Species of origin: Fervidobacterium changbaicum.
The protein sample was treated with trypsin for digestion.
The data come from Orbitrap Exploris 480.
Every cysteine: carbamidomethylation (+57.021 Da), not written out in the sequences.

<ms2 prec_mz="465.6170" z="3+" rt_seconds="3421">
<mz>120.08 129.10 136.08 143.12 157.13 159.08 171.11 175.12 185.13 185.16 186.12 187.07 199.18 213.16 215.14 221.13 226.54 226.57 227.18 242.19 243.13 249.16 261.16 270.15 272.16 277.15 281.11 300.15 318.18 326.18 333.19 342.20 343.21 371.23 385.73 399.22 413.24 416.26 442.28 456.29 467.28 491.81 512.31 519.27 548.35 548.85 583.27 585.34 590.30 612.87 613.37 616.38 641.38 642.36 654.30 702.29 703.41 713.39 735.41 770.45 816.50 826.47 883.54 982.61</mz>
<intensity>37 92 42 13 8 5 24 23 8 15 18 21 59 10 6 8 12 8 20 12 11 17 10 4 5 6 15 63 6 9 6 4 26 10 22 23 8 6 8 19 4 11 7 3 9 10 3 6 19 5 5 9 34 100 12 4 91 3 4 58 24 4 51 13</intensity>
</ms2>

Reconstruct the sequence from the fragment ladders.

The precursor appears at m/z 465.6170 with charge 3+; its neutral mass is 1393.829 Da.

y fragments, read from the C-terminus, starting with one water and one proton (19.018):
y1 175.12: +156.10 = R
y3 343.21: +168.09 = tentatively A + P, order unknown
y4 456.29: +113.08 = L/I
y5 585.34: +129.05 = E
y6 642.36: +57.02 = G
y7 770.45: +128.09 = K
y8 883.54: +113.09 = L/I
y9 982.61: +99.07 = V
From the end of the y ladder to the whole peptide (MH+): 412.23 = an unresolved gap

b ions, from the N-terminus, starting at a proton (1.007):
b2 171.11: +170.10 = tentatively A + V, or G + L/I, order unknown
b3 300.15: +129.04 = E
b4 413.24: +113.09 = L/I
b5 512.31: +99.07 = V

Together the steps give [gap 170.10]ELVLKGEL[gap 168.09]R, with each open stretch written as its mass. Mass does not tell L from I, so L stands for either.

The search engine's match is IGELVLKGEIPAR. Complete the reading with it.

170.10: IG, 170.106 by calculation
168.09: PA, 168.090 by calculation
Peptide mass: 1393.829 Da (calculated).

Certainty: 99%
Assigned peaks:
ion	m/z
a_2	143.12
internal GE-CO	159.08
b_2	171.11
y_1	175.12
internal LV-CO	185.16
internal KG	186.12
internal GE	187.07
internal LV	213.16
internal EL-CO	215.14
internal LK	242.19
internal EL	243.13
a_3	272.16
b_3	300.15
y_3-NH3	326.18
internal ELV	342.20
y_3	343.21
y_7 2+	385.73
internal GELV	399.22
b_4	413.24
y_8 2+	442.28
y_4	456.29
y_9 2+	491.81
b_5	512.31
y_10 2+	548.35
y_10 2+ 13C	548.85
y_5	585.34
y_11 2+	612.87
y_11 2+ 13C	613.37
y_12 2+	641.38
y_6	642.36
y_7	770.45
y_8	883.54
y_9	982.61